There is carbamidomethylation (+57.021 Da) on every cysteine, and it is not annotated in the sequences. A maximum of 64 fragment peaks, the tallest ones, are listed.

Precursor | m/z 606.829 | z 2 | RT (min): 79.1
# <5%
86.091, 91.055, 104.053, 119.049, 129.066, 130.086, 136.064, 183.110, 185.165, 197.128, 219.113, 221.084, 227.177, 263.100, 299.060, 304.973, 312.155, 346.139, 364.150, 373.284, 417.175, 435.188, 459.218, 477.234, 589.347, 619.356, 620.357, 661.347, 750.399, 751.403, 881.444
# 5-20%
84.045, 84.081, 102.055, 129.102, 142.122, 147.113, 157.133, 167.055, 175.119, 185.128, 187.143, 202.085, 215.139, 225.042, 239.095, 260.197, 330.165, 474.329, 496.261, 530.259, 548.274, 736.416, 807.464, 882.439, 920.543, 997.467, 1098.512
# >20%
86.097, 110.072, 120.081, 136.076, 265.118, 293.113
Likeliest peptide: YELAFDTILK
Probability correct: 0.99
Mods: none
Monoisotopic mass: 1211.6438 Da
Explained intensity: 71%
Bond coverage: 7 of 9
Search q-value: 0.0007
Measured neutral mass: 1211.643 Da
Assigned peaks: 136.08 [Imm-Y] | 86.10 [Imm-L/I] | 265.12 [a2] | 293.11 [b2] | 120.08 [Imm-F] | 920.54 [y8] | 129.10 [y1-H2O] | 736.42 [y6] | 187.14 [int(TI-CO)] | 147.11 [y1] | 807.46 [y7] | 260.20 [y2] | 215.14 [int(TI)] | 185.13 [int(LA)] | 157.13 [int(LA-CO)] | 102.06 [Imm-E] | 84.08 [Imm-K-NH3] | 330.17 [int(DTI)] | 474.33 [y4] | 84.05 [Imm-E-H2O] | 130.09 [y1-NH3] | 435.19 [int(AFDT)] | 373.28 [y3] | 197.13 [int(TI-H2O)] | 227.18 [int(IL)] | 312.16 [int(DTI-H2O)] | 459.22 [b4-H2O] | 477.23 [b4] | 364.15 [int(FDT)] | 263.10 [int(FD)] | 346.14 [int(FDT-H2O)] | 219.11 [int(AF)]

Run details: organism=Dreissena polymorpha. The protein sample was treated with trypsin for digestion. Source instrument: Q Exactive HF.